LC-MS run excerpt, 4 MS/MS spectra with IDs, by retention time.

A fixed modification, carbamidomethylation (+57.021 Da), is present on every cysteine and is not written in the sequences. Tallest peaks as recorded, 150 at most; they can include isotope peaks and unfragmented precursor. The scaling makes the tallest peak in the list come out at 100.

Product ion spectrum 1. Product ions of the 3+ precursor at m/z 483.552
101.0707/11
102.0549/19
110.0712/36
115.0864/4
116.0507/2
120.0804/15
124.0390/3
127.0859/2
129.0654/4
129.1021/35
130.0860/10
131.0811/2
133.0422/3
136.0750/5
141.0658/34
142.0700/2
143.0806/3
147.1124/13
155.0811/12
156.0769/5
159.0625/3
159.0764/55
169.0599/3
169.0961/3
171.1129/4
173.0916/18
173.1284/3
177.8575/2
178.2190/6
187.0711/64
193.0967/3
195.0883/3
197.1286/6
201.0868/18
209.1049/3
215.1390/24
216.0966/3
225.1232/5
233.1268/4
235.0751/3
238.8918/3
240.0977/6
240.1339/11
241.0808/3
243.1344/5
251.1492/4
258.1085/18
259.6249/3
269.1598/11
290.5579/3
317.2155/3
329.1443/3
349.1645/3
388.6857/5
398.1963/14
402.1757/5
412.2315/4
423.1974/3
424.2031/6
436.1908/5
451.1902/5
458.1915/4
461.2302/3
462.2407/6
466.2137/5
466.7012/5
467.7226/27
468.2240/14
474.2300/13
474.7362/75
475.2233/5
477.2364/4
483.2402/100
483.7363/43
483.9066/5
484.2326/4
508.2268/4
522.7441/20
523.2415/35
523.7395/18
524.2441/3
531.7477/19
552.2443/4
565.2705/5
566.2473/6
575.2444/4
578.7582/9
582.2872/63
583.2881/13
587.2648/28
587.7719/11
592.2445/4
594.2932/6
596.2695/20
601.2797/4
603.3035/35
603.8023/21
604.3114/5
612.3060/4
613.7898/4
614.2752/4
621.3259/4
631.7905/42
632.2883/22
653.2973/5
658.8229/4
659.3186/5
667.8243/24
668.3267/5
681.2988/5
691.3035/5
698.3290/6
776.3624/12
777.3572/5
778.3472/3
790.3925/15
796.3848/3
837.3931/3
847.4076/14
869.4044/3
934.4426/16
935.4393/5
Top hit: GEAEQSAGHPSEHL, firm, 99%
Termini: one end was not made by the enzyme
Ions assigned: 269.1598 y2+, 398.1963 y3+, 582.2872 y5+, 776.3624 y7+, 388.6857 y7++, 847.4076 y8+, 424.2031 y8++, 934.4426 y9+, 467.7226 y9++, 531.7477 y10++, 596.2695 y11++, 631.7905 y12++, 187.0711 b2+, 258.1085 b3+, 251.1492 y2-H2O+, 522.7441 y10-H2O++, 523.2415 y10-NH3++, 587.2648 y11-H2O++, 169.0599 b2-H2O+, 240.0977 b3-H2O+, 159.0764 a2+, 129.0654 int. AG, 173.0916 int. EA-CO, 195.0883 int. GH, 201.0868 int. EA, 216.0966 int. QS, 329.1443 int. AEQ, 451.1902 int. HPSE, 458.1915 int. EAEQ, 101.0707 imm. Q, 102.0549 imm. E, 110.0712 imm. H, 468.2240 y9++ 13C, 523.7395 y10-NH3++ 13C, 524.2441 y10-NH3++ 13C2, 583.2881 y5+ 13C, 587.7719 y11-H2O++ 13C, 632.2883 y12++ 13C, 777.3572 y7+ 13C, 778.3472 y7+ 13C2, 935.4393 y9+ 13C

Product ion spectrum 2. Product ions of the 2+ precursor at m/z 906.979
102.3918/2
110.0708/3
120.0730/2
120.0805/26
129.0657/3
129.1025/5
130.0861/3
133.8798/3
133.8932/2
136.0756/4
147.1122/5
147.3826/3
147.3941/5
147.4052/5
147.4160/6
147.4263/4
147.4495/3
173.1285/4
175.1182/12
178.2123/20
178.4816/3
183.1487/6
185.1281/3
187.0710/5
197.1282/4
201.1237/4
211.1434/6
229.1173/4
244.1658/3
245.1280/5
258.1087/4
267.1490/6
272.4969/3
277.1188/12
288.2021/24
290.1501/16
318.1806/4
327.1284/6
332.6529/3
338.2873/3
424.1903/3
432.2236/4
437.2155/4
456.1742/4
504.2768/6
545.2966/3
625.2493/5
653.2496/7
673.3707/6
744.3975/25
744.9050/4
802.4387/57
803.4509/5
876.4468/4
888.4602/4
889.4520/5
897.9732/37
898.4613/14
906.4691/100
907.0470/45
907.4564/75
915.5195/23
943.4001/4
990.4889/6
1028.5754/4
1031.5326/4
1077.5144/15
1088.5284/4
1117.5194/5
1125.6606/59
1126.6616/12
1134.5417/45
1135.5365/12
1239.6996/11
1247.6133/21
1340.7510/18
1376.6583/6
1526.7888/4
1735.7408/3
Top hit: QSAGETNPLIGSLIQER, firm, 99%
Termini: one end was not made by the enzyme
Ions assigned: 175.1182 y1+, 432.2236 y3+, 545.2966 y4+, 802.4387 y7+, 915.5195 y8+, 1125.6606 y10+, 1239.6996 y11+, 1340.7510 y12+, 1526.7888 y14+, 327.1284 b4-NH3+, 456.1742 b5-NH3+, 897.9732 precursor-H2O++, 898.4613 precursor-NH3++, 258.1087 int. AGE, 803.4509 y7+ 13C, 1126.6616 y10+ 13C

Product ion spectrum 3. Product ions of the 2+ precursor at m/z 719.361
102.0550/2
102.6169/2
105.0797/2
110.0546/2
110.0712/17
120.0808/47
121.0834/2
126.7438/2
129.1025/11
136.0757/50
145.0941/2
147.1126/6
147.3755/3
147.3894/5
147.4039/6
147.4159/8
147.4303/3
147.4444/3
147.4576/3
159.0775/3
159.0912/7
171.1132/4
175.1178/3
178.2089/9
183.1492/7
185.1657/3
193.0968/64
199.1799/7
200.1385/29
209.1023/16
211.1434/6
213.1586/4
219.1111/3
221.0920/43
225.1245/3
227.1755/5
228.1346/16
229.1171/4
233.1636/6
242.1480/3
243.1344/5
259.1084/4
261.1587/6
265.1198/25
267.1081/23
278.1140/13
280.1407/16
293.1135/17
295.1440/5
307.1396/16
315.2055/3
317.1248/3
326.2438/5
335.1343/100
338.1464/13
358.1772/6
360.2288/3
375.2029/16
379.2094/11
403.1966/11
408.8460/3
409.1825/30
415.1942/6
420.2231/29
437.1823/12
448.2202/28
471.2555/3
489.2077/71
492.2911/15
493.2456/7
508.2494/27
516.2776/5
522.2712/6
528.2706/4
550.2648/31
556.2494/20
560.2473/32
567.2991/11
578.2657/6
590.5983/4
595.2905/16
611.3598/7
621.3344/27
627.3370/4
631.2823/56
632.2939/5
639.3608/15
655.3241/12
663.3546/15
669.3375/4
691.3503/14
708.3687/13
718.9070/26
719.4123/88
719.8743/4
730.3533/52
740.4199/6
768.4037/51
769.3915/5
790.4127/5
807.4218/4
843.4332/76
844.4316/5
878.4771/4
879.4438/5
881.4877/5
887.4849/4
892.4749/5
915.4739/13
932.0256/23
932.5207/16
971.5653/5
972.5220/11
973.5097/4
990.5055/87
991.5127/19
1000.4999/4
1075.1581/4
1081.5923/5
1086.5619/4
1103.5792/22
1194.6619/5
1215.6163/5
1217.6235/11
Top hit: GYNLFLVAAHEFG, firm, 99%
Termini: one end was not made by the enzyme
Ions assigned: 489.2077 y4+, 560.2473 y5+, 631.2823 y6+, 730.3533 y7+, 843.4332 y8+, 990.5055 y9+, 1103.5792 y10+, 1217.6235 y11+, 221.0920 b2+, 335.1343 b3+, 448.2202 b4+, 595.2905 b5+, 708.3687 b6+, 878.4771 b8+, 1086.5619 b10+, 1215.6163 b11+, 317.1248 b3-H2O+, 578.2657 b5-NH3+, 691.3503 b6-NH3+, 790.4127 b7-NH3+, 193.0968 a2+, 307.1396 a3+, 420.2231 a4+, 567.2991 a5+, 171.1132 int. VA, 185.1657 int. LV-CO, 200.1385 int. NL-CO, 209.1023 int. AH, 213.1586 int. LV, 228.1346 int. NL, 233.1636 int. LF-CO, 242.1480 int. VAA, 261.1587 int. LF, 267.1081 int. HE, 278.1140 int. YN, 280.1407 int. AAH, 338.1464 int. AHE, 360.2288 int. FLV, 375.2029 int. NLF, 379.2094 int. VAAH, 409.1825 int. AAHE, 102.0550 imm. E, 110.0712 imm. H, 120.0808 imm. F, 136.0757 imm. Y, 121.0834 imm. F 13C, 632.2939 y6+ 13C, 844.4316 y8+ 13C, 991.5127 y9+ 13C

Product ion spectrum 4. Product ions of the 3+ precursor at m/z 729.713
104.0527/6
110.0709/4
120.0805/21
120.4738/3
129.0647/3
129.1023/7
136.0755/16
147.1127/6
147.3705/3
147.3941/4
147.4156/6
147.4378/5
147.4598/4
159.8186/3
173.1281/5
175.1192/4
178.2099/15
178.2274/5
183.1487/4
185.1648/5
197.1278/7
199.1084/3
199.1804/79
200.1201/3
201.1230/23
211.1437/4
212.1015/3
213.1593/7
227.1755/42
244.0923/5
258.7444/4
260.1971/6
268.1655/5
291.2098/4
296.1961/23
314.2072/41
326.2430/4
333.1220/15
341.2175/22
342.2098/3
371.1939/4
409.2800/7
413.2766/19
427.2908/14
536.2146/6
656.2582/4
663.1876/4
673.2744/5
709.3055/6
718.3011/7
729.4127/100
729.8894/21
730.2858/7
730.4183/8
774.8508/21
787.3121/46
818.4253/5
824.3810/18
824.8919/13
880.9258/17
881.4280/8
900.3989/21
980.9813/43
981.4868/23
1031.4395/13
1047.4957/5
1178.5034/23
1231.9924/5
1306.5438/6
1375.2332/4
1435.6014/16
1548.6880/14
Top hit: IISLLVLEQFMIGGHCNDK, firm, 99%
Termini: one end was not made by the enzyme
Ions assigned: 147.1127 y1+, 536.2146 y4+, 673.2744 y5+, 787.3121 y7+, 900.3989 y8+, 1031.4395 y9+, 1178.5034 y10+, 1435.6014 y12+, 718.3011 y12++, 1548.6880 y13+, 774.8508 y13++, 824.3810 y14++, 880.9258 y15++, 980.9813 y17++, 227.1755 b2+, 314.2072 b3+, 427.2908 b4+, 129.1023 y1-H2O+, 709.3055 y12-H2O++, 296.1961 b3-H2O+, 409.2800 b4-H2O+, 199.1804 a2+, 173.1281 int. IS-CO, 185.1648 int. LV-CO, 201.1230 int. IS, 213.1593 int. LV, 326.2430 int. LLV, 371.1939 int. LEQ, 413.2766 int. SLLV, 104.0527 imm. M, 110.0709 imm. H, 120.0805 imm. F, 824.8919 y14++ 13C, 881.4280 y15++ 13C, 981.4868 y17++ 13C

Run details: Experimental condition: run type: standard; material: synthetic tryptic peptide pool. Spectra were recorded on Orbitrap Fusion ETD using HCD fragmentation. No biological sample was used; the peptides were synthesised.